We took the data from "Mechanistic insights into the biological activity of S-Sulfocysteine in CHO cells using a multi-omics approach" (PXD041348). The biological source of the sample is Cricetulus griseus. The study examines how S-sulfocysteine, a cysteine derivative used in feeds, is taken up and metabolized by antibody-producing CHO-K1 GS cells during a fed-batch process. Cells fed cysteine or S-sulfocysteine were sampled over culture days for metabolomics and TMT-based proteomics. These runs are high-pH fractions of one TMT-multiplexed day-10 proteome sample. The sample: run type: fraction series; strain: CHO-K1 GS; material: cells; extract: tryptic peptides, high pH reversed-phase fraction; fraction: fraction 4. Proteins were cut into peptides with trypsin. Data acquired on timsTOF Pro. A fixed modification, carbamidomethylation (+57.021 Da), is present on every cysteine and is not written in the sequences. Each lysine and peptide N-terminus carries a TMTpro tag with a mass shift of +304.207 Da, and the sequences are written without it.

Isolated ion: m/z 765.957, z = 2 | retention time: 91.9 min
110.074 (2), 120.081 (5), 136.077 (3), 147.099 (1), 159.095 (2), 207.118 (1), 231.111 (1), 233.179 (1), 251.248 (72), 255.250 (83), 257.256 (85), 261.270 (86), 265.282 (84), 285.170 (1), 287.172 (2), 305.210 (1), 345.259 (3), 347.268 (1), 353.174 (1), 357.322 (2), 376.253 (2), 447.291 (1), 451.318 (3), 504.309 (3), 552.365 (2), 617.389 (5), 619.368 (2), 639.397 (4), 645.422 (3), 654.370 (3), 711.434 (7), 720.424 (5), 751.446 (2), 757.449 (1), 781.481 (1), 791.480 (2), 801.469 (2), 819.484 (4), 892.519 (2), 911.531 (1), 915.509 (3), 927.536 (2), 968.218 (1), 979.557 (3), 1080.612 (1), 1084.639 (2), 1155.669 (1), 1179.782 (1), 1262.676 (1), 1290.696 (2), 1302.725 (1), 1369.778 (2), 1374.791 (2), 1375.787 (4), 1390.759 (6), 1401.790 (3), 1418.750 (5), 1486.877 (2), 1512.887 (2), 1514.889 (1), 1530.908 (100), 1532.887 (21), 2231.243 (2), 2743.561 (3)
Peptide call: AAGIFQSTK (good, 90%)
PTMs: only the fixed ones
Elemental formula: C57[13C]14H117N13[15N]4O19
Monoisotopic mass: 1529.9063 Da
Explained intensity: 20%
Cleavages seen: 7 of 8
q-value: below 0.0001
Protein match: Cytochrome c oxidase subunit 6C (LOC103161269, A0A8C2LBE9)
Residues: 67-75
Stretches of unproven order: F5-Q6
What each peak is:
451.318: y1
552.365: y2
639.397: y3
1084.639: y7
1155.669: y8
376.253: b1
447.291: b2
504.309: b3
617.389: b4
892.519: b6
979.557: b7
1080.612: b8
757.449: parent-NH3^2+
1530.908: parent
120.081: immonium F